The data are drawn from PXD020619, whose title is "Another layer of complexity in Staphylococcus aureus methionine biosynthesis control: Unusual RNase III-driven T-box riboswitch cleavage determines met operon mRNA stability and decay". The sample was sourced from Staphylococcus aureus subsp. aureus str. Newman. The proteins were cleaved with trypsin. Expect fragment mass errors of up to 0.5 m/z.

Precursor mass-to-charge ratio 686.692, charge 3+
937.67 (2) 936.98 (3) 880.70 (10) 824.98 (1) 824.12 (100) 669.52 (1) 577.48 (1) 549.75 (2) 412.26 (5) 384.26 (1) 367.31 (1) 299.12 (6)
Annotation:
y14++	824.12
y15++ +I	880.70
y16++ +L	936.98
b3+ +ANL	299.12
b4+ +I	412.26
Proposed peptide: ANLIPEVPSEEDLSWGR[+10.0083]K[+8.0142] [tentative]